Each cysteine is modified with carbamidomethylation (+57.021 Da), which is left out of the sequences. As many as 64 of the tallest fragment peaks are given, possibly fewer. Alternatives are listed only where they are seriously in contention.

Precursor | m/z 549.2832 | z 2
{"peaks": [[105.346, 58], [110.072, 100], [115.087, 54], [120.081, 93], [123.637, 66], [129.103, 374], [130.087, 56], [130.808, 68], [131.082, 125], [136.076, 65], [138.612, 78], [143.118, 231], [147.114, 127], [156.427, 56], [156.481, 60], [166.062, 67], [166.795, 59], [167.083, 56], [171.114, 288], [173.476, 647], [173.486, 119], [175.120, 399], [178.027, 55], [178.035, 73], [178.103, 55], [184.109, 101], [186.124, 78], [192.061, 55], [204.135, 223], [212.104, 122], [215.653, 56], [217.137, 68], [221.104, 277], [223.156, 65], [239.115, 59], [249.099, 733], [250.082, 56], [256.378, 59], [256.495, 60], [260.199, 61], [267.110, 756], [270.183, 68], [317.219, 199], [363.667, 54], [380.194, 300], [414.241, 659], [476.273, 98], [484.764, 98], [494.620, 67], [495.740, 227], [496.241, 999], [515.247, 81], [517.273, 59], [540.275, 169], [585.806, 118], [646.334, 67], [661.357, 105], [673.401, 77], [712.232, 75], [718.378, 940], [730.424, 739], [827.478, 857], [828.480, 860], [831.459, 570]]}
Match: EHIGGGTELGK - 99%
Modified residues: none | Calculated mass: 1096.5513 Da | Mass error: +0.5 ppm | Bonds covered: 7 of 10 | Taxon: Nitratidesulfovibrio vulgaris
Labelled peaks: 110.07 = Imm-H, 129.10 = y1-H2O, 130.09 = y1-NH3, 147.11 = y1, 186.12 = y2-H2O, 204.14 = y2, 239.12 = a2, 249.10 = b2-H2O, 267.11 = b2, 317.22 = y3, 380.19 = b3, 484.76 = y10 2+, 540.28 = precursor-H2O 2+, 661.36 = y7, 718.38 = y8, 831.46 = y9

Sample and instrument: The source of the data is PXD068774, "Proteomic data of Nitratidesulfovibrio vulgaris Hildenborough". In terms of species, the sample is from Nitratidesulfovibrio vulgaris str. Hildenborough. Sample conditions: strain: Hildenborough DSM 644; material: whole cell pellet; treatment: no sulfamethoxazole; dose: 0 µM; medium: hydrogen, acetate, sulfate; time: day 31, late stationary phase; extract: tryptic digest of crude extract. The peptides result from digestion with trypsin. The instrument in this experiment was Orbitrap Fusion; ions were fragmented by HCD.